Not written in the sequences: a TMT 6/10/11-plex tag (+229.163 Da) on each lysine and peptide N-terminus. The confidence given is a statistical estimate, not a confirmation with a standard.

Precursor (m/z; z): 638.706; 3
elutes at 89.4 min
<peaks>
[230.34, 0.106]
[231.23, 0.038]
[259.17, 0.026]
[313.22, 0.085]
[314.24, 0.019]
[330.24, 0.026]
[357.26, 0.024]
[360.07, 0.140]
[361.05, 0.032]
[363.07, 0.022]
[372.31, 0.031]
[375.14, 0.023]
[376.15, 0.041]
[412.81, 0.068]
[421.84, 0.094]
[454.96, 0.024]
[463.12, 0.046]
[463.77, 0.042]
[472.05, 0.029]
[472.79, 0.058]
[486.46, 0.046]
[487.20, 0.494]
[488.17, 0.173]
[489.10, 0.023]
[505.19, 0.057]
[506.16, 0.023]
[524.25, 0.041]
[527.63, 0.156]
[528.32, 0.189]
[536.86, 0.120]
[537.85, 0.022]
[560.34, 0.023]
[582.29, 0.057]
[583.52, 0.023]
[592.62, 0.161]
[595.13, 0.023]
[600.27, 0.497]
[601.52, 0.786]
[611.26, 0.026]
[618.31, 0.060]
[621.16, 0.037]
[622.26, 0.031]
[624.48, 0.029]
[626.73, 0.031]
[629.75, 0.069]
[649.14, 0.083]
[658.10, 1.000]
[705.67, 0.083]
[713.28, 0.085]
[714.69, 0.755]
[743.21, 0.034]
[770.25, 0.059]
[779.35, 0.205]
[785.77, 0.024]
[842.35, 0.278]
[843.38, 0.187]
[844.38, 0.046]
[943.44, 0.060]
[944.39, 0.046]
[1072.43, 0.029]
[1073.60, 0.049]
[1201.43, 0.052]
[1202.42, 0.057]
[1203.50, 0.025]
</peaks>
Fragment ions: none
Likeliest peptide: unidentified
Precursor neutral mass: 1913.096 Da

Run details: The specimen is from Homo sapiens. Experimental condition: strain: WM3918; material: melanoma cells; genotype: CRKL overexpression; extract: anti-V5 immunoprecipitation; multiplexed groups: V5-tagged CRKL bait (6 replicates) and untagged CRKL control (5 replicates). Protease: trypsin. How were the spectra acquired? On Orbitrap Fusion Lumos, using CID. Fragment masses are of low resolution, good to about 0.5 m/z.